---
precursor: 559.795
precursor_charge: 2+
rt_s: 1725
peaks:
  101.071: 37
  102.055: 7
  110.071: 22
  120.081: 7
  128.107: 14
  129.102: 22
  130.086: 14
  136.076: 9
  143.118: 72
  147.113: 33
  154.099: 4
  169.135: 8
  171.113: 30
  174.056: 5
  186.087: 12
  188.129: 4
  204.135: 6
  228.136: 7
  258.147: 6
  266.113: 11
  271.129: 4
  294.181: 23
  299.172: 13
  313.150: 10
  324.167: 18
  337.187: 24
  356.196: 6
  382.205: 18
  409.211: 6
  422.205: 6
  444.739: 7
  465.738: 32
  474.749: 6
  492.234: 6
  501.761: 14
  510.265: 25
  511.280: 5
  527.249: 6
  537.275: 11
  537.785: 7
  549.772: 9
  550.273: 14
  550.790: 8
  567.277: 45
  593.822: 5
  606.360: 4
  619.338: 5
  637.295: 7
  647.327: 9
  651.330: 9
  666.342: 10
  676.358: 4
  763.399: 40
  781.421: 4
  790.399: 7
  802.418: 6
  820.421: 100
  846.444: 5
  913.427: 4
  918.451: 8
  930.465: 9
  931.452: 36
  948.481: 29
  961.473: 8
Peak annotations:
147.113,y1 +K
294.181,y2 +F
409.211,y3 +D
567.277,y5 +GT
666.342,y6 +V
763.399,y7 +P
382.205,y7^2
820.421,y8 +G
948.481,y9 +Q
171.113,b2 +AV
299.172,b3 +Q
356.196,b4 +G
129.102,y1-H2O
130.086,y1-NH3
802.418,y8-H2O
930.465,y9-H2O
931.452,y9-NH3
465.738,y9-H2O^2
143.118,a2
550.790,precursor-H2O^2
186.087,QG internal
228.136,VQ internal
258.147,VGT internal
101.071,imm. Q
120.081,imm. F
Proposed sequence: AVQGPVGTDFK
ID confidence: high
Modified residues: none; Elemental formula: C50H79N13O16; Share of listed intensity explained: 64%; Protein's organism: Homo sapiens

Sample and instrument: The biological source of the sample is Homo sapiens. Dissociation method: HCD.